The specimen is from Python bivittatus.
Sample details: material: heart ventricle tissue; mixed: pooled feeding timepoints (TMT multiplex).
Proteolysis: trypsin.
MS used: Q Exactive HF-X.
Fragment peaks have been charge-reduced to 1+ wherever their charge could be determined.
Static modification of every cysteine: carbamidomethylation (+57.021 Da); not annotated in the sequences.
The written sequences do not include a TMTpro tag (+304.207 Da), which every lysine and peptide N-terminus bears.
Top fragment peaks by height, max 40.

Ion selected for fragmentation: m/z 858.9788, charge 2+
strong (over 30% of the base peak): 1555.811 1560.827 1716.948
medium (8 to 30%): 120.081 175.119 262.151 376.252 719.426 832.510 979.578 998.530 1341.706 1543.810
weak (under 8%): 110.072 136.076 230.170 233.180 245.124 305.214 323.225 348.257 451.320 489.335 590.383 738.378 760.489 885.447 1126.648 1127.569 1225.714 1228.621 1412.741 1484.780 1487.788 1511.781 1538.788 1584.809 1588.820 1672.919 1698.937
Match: ALTELFFVTESR
ID confidence: 99%
Calculated monoisotopic mass: 1715.9419 Da; Share of listed intensity explained: 53%; Bonds covered: 10 of 11; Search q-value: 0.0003; Protein: Zinc finger ZZ-type and EF-hand domain-containing protein 1 (ZZEF1, A0A9F2PMP2); Location: 2851-2862; Protein's organism: Python bivittatus; Measured neutral mass: 1715.943 Da
Ion assignments:
Imm-F 120.081
y1 175.119
y2-NH3 245.124
y2 262.151
cleaved tag 305.214
a1 348.257
b1 376.252
b2 489.335
b3 590.383
b4 719.426
y6 738.378
b5 832.510
y7 885.447
b6 979.578
y8 998.530
b7 1126.648
y9 1127.569
b8 1225.714
y10 1228.621
y11 1341.706
parent 1716.948